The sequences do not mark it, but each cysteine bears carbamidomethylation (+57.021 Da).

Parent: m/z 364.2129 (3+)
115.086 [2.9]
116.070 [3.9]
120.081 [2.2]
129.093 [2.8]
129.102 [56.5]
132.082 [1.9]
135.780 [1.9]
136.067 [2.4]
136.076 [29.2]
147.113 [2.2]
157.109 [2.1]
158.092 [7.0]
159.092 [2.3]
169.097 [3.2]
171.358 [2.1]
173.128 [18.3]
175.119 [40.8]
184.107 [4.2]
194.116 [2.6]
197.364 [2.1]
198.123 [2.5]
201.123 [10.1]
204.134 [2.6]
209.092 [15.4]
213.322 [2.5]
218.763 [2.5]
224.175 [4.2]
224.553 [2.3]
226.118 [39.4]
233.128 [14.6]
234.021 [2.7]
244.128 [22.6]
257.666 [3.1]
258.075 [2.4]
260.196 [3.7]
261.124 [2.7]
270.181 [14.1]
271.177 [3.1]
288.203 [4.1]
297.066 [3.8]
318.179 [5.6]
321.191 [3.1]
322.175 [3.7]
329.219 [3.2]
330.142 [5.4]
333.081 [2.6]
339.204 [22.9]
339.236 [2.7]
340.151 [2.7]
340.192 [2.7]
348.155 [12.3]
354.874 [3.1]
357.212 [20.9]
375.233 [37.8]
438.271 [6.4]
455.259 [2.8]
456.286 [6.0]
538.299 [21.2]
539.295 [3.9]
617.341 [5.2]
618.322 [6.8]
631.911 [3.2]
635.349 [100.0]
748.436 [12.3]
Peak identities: 175.119: y1 | 288.203: y2 | 375.233: y3 | 538.299: y4 | 635.349: y5 | 318.179: y5(2+) | 748.436: y6 | 456.286: b4 | 157.109: y1-H2O | 158.092: y1-NH3 | 271.177: y2-NH3 | 617.341: y5-H2O | 618.322: y5-NH3 | 438.271: b4-H2O | 173.128: int SI-CO | 201.123: int SI | 233.128: int PY-CO | 244.128: int DK | 261.124: int PY | 330.142: int PYS-H2O | 348.155: int PYS | 357.212: int DKL | 136.076: Y immonium
First choice: VDKLPYSIR [99%]
PTMs: none
Theoretical neutral mass: 1089.6182 Da
Precursor mass error: -1.3 ppm
Backbone bonds with an ion: 6 of 8
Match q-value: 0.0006

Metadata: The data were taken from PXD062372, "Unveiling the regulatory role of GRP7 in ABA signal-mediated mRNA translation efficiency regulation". Material from Arabidopsis thaliana was analysed. The sample: material: seedlings, 3 days old; strain: Col-0; genotype: wild type (no FLAG tag); extract: anti-FLAG immunoprecipitate; method: in-gel digest, nanoLC-MS/MS Q Exactive. Digestion: trypsin. Fragmentation = HCD.